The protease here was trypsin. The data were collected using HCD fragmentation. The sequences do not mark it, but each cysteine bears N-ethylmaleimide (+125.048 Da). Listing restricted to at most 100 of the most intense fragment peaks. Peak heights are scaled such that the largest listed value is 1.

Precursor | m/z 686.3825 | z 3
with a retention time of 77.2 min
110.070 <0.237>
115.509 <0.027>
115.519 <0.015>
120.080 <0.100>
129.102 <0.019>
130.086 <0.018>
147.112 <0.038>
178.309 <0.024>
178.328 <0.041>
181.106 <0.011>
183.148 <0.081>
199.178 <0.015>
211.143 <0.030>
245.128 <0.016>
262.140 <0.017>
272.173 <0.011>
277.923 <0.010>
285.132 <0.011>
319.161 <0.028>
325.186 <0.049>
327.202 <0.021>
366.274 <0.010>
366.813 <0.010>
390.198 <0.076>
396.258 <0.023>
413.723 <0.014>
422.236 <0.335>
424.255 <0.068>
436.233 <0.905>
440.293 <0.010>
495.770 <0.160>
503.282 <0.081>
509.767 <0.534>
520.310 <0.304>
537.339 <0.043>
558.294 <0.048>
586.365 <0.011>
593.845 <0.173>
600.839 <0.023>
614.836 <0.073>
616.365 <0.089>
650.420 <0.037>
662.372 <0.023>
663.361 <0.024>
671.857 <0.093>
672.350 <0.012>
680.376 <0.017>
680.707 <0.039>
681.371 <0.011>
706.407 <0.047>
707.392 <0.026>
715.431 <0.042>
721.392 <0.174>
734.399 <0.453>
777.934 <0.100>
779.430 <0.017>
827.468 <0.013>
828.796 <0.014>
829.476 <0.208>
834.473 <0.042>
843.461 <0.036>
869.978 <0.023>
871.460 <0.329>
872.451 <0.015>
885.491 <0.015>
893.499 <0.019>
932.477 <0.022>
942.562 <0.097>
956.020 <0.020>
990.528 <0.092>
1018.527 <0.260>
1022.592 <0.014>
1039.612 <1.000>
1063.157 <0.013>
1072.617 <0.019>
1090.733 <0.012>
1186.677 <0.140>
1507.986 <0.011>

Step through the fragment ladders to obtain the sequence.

For the precursor at m/z 686.3825 in charge state 3+, the neutral mass is 2056.126 Da.

In the y series, reading runs from the C-terminus and begins at water plus a proton (19.018):
y1 147.112: +128.094 = K
y2 262.140: +115.028 = D
y3 319.161: +57.021 = G
y4 390.198: +71.037 = A
y5 503.282: +113.084 = L/I
y6 616.365: +113.083 = L/I
y7 715.431: +99.066 = V
y8 829.476: +114.045 = N
y9 942.562: +113.086 = L/I
y10 1039.612: +97.050 = P
y11 1186.677: +147.065 = F
Interval from the last y ion to the full peptide (MH+): 870.46 = unidentified residues

b series, N-terminal residue first, counted from a proton (1.007):
b ion 663.361: +662.354 = unidentified residues
b ion 734.399: +71.038 = A
b ion 871.460: +137.061 = H
b ion 1018.527: +147.067 = F

The steps fix [662.354 Da]AHFPLNVLLAGDK, where a mass stands for residues that they leave open. I and L are not distinguished.

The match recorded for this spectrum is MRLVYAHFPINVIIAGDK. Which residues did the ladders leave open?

- MRLVY: calculated 662.357, observed 662.354
Calculated mass 2056.129 Da; observed 2056.126 Da.

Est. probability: 99%
Ion assignments: [(1039.61, "y10"), (436.23, "b7 2+"), (509.77, "b8 2+"), (734.40, "b6"), (871.46, "b7"), (520.31, "y10 2+"), (1018.53, "b8"), (110.07, "imm H"), (829.48, "y8"), (721.39, "b12 2+"), (593.85, "y11 2+"), (1186.68, "y11"), (777.93, "b13 2+"), (120.08, "imm F"), (942.56, "y9"), (671.86, "b11 2+"), (990.53, "a8"), (616.37, "y6"), (183.15, "int PI-CO"), (503.28, "y5"), (390.20, "y4"), (614.84, "b10 2+"), (424.26, "int PINV"), (325.19, "int PIN"), (558.29, "b9 2+"), (706.41, "a6"), (537.34, "int PINVI"), (715.43, "y7"), (834.47, "b14 2+"), (680.71, "prec-NH3 3+"), (147.11, "y1"), (650.42, "int PINVII"), (843.46, "a7"), (211.14, "int PI"), (319.16, "y3"), (663.36, "b5"), (662.37, "y12 2+"), (327.20, "int INV"), (956.02, "b17 2+"), (129.10, "y1-H2O"), (130.09, "y1-NH3"), (262.14, "y2"), (779.43, "y14 2+"), (680.38, "prec-H2O 3+"), (245.13, "int FP"), (885.49, "y16 2+"), (1022.59, "y10-NH3"), (285.13, "int HF")]